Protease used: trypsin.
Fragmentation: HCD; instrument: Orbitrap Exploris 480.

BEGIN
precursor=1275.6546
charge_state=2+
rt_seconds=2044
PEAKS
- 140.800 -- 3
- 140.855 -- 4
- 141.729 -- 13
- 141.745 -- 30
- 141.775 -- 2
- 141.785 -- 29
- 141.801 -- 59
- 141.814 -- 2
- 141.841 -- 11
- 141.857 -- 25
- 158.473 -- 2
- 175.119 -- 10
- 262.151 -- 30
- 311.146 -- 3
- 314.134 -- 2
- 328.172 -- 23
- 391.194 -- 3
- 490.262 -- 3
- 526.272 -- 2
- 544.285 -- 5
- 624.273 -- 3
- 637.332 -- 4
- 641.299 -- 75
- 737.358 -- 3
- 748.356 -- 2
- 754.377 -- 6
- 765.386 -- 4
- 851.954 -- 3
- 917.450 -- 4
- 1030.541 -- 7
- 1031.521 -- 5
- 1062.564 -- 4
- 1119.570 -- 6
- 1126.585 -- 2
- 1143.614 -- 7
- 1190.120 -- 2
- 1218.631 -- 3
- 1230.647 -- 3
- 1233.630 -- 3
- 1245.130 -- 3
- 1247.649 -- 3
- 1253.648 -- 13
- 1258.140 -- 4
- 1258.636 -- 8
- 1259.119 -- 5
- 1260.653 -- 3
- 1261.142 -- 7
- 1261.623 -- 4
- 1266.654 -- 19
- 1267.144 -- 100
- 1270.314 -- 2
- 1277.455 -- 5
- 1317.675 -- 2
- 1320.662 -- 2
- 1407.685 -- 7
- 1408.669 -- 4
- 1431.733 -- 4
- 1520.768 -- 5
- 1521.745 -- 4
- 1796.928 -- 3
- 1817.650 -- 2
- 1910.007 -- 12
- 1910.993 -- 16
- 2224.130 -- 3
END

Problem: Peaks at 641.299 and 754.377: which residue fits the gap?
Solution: Observed difference: 113.078. Matching residue: leucine or isoleucine (L/I). Residue mass: 113.084.

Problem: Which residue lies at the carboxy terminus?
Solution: Arginine (R)

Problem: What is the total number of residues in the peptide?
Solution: The peptide has 23 residues.

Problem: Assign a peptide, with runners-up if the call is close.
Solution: NGRPTDIYILSSNGPTVQFVESR (0.99)

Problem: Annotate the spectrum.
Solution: prec-NH3^2+ at 1267.144 | b6 at 641.299 | y2 at 262.151 | b3 at 328.172 | prec-H2O^2+ at 1266.654 | y17 at 1910.007 | y1 at 175.119 | y13 at 1407.685 | b9 at 1030.541 | b10 at 1143.614 | y10 at 1119.570 | b7 at 754.377 | y14 at 1520.768 | y9 at 1062.564 | b13 at 1431.733 | y5 at 637.332 | b8 at 917.450 | y6 at 765.386 | b6-NH3 at 624.273 | b3-NH3 at 311.146 | y3 at 391.194 | b7-NH3 at 737.358 | y16 at 1796.928 | y22^2+ at 1218.631 | y4 at 490.262 | b11 at 1230.647 | y11 at 1233.630 | y6-NH3 at 748.356 | y21^2+ at 1190.120 | y12 at 1320.662 | b10-NH3 at 1126.585 | b12 at 1317.675 | b5 at 526.272 | internal PTD at 314.134

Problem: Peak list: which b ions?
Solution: b3, b5, b6, b7, b8, b9, b10, b11, b12 and b13.

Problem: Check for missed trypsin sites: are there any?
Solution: Zero missed sites.

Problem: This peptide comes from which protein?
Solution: Tetratricopeptide repeat protein (Amuc_0543, B2UP11), residues 34 to 56.

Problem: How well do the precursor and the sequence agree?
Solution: The m/z should be 1275.6510 in theory, so the error is +2.8 ppm.